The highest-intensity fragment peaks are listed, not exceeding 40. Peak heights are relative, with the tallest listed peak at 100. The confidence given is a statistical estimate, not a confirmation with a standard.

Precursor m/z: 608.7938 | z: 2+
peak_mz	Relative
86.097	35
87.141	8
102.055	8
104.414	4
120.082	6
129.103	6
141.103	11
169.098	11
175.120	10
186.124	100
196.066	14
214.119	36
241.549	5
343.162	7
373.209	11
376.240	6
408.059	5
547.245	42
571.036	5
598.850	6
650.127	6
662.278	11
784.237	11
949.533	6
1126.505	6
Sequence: NVELVDGEEGR (very strong)
Modified residues: none
Formula: C49H81N15O21
Calculated monoisotopic mass: 1215.5731 Da
Precursor error: -0.1 ppm
Species: Mus musculus
Measured neutral mass: 1215.573 Da
Interpreted peaks:
186.124 → a2
547.245 → y5
214.119 → b2
86.097 → imm L/I
662.278 → y6
175.120 → y1
102.055 → imm E
343.162 → b3

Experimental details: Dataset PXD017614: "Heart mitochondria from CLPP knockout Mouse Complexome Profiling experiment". Taxon: Mus musculus. Conditions of this sample: material: heart mitochondria; extract: digitonin, BN-PAGE gel slices. Protease: trypsin. For these measurements the instrument was Q Exactive. Multiply charged fragments may be listed at their singly charged m/z, since the data were charge-deconvoluted.